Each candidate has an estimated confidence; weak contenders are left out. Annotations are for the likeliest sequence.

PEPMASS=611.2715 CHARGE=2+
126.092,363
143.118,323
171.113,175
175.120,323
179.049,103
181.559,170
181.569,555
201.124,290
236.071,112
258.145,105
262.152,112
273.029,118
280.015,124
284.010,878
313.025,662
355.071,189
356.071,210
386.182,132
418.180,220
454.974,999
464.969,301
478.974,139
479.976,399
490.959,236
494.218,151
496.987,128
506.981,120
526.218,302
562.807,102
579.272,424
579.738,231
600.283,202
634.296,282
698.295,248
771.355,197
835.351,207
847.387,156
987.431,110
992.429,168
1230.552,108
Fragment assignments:
  175.120 y1
  698.295 y5
  835.351 y6
  418.180 y6^2
  526.218 y8^2
  171.113 b2
  258.145 b3
  634.296 y5-CH4SO
  771.355 y6-CH4SO
  386.182 y6-CH4SO^2
  987.431 y8-CH4SO
  494.218 y8-CH4SO^2
  143.118 a2
  579.272 precursor-CH4SO^2
Proposed peptides:
- GLSEHFNM[+15.9949]DR	0.99
Modified residues: oxidation on M8; Theoretical neutral mass: 1220.5244 Da; Explained intensity: 31%; Bonds covered: 5 of 9; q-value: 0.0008; Source protein: Serine palmitoyltransferase 1 (LCB1, P25045); Organism: Saccharomyces cerevisiae; Neutral mass: 1220.528 Da; Order not fixed by the main ion series: G1-L2, F6-D9

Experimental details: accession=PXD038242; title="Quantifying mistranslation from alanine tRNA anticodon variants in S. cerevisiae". The sample analysed here came from Saccharomyces cerevisiae. Sample conditions: material: cells; medium: medium lacking leucine and uracil. Digestion: trypsin. Instrument used: Orbitrap Eclipse. Fragmentation used: HCD.